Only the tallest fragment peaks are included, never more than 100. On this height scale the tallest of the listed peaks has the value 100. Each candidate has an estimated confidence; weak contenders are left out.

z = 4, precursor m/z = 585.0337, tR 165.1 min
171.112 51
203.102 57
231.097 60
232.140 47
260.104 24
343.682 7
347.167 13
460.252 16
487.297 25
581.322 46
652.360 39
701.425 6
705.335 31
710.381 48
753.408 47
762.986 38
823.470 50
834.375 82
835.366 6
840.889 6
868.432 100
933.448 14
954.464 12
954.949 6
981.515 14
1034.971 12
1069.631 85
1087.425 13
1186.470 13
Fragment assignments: {"y4": 581.32, "y5": 652.36, "y6": 753.41, "y7": 868.43, "y8": 981.52, "y14++": 840.89, "y16++": 954.46, "b2": 171.11, "b15-H2O++": 834.38, "VC[Carbamidomethyl] internal": 260.10}
Sequence: AVVC[Carbamidomethyl]NIGHFDNEIDTAFMRK
How sure: 90%
Alternatives: none
Elemental formula: C101H157N29O31S2
Precursor mass error: +0.7 ppm
Bonds covered: 8 of 19
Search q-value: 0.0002
Order not shown by the fragments: A1-V2, V3-C4, N5-I6, G7-E12, F17-K20

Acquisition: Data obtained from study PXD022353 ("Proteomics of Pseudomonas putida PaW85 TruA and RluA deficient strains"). The sample is from Pseudomonas putida KT2440. Experimental condition: strain: PaW85 (KT2440 isogenic); material: whole cells; genotype: wild type; medium: M9 glucose + casamino acids; time: mid-log phase. Protein digestion was performed with trypsin. The data come from LTQ Orbitrap XL.